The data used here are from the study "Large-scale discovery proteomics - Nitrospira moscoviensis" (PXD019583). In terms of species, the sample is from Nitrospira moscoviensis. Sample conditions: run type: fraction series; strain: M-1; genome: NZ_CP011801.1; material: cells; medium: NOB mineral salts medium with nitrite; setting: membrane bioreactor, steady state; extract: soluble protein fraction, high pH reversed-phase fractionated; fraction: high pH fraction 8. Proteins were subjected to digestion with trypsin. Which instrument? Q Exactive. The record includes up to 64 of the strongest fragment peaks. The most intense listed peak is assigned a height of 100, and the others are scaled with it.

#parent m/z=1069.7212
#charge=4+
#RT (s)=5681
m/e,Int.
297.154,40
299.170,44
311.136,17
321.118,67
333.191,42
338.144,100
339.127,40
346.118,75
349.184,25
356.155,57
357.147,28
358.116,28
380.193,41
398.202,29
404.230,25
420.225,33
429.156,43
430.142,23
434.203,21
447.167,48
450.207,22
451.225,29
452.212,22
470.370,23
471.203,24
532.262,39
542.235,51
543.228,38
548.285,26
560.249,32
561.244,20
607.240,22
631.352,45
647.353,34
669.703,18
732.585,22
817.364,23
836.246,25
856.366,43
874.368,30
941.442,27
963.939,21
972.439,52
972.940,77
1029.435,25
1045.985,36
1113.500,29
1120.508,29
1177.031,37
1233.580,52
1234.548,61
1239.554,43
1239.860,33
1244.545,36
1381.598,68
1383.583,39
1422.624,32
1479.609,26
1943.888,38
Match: ANC[Carbamidomethyl]TLPGAATGC[Carbamidomethyl]STANTFENFFPTNHIHMGYM[Oxidation]DVQAWK (confidence 85%); else none of these (confidence 15%)
Mods: carbamidomethylation on C3, carbamidomethylation on C12 and oxidation on M32
Monoisotopic mass: 4274.8707 Da
Precursor mass error: -3.5 ppm
Explained intensity: 45%
Backbone bonds with an ion: 11 of 37
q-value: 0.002
Labelled peaks: 297.15 [int(PGAA)] | 299.17 [int(VQA)] | 333.19 [y2] | 346.12 [b3] | 398.20 [int(PGAAT)] | 404.23 [y3] | 429.16 [b4-18] | 430.14 [b4-17] | 434.20 [int(ANTF)] | 447.17 [b4] | 450.21 [int(PTNH)] | 542.24 [b5-18] | 543.23 [b5-17] | 560.25 [b5] | 631.35 [y5] | 963.94 [y16-17^2] | 972.44 [y16^2] | 972.94 [y16^2 iso1] | 1045.99 [y17^2] | 1113.50 [y9] | 1239.55 [y33^3] | 1244.55 [y10] | 1381.60 [y11] | 1943.89 [y16]